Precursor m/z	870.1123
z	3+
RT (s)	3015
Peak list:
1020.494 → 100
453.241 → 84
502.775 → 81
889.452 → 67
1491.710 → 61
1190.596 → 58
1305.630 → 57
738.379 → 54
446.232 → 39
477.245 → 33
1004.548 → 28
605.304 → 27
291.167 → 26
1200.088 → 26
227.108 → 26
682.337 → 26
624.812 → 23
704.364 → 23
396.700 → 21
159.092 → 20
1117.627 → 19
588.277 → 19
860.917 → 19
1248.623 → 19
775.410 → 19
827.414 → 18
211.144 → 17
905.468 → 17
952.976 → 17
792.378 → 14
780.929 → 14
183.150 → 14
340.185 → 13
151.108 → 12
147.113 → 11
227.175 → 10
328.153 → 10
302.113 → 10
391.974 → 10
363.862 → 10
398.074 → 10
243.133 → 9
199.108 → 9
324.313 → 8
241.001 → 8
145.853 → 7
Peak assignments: 1020.49 is y9 | 453.24 is b8++ | 502.78 is b9++ | 889.45 is y8 | 1491.71 is y13 | 1190.60 is y11 | 1305.63 is y12 | 738.38 is b13++ | 477.25 is y4 | 1004.55 is b9 | 605.30 is y5 | 291.17 is y3 | 704.36 is y6 | 159.09 is imm. W | 1117.63 is b10 | 588.28 is y5-NH3 | 775.41 is y7 | 211.14 is b2 | 905.47 is b8 | 952.98 is b17++ | 183.15 is a2 | 340.19 is b3 | 147.11 is y1 | 328.15 is internal PET | 302.11 is internal WD
Proposed peptide: LPETEVVHVIWDGIMNAVQWSGK, probability 99%
Modifications: none; Molecular formula: C119H182N30O34S; Error: -0.2 ppm; Share of listed intensity explained: 72%; Backbone bonds with an ion: 16 of 22; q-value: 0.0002; Observed mass: 2607.315 Da

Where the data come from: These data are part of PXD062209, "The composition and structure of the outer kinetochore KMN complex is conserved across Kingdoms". This sample is of Arabidopsis thaliana origin. Sample details: material: cell suspension culture; extract: GSrhino affinity purification, on-bead digest. Protease for the digest: trypsin. The mass spectrometer used for acquisition was Q Exactive.